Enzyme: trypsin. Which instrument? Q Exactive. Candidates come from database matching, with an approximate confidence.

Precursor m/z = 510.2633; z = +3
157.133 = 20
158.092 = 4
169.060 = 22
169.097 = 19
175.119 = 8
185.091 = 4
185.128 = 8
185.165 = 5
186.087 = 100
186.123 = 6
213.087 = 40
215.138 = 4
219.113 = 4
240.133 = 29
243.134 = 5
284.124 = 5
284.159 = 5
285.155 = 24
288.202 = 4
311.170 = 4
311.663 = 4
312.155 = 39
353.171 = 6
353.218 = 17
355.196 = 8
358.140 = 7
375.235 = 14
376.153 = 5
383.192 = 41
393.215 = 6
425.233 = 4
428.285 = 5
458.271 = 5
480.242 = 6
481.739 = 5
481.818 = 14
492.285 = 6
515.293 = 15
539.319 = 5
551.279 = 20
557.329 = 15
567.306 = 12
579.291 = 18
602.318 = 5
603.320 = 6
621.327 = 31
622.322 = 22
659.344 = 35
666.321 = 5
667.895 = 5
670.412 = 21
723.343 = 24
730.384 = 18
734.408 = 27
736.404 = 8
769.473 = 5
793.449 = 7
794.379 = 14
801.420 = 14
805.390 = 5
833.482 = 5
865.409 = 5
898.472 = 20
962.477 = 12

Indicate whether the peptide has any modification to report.
Yes. Mods: oxidation on M13.

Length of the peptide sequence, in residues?
It contains 16 residues.

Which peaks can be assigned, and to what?
a2+	157.133
y1-NH3+	158.092
y1+	175.119
b2+	185.128
y2+	288.202
y7-H2O++	353.171
y3+	375.235
y4-CH4SO+	458.271
y10++	481.739
y5-CH4SO+	515.293
a6+	539.319
b6+	567.306
y5+	579.291
y7-CH4SO+	659.344
y6+	666.321
y7+	723.343
y8-CH4SO+	730.384
y8+	794.379
y9-CH4SO+	801.420
y9+	865.409
y10-CH4SO+	898.472
y10+	962.477

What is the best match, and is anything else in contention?
LAPDVAPAAGSGM(+15.99)SLR (prob. 0.99)

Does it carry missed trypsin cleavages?
No missed cleavages.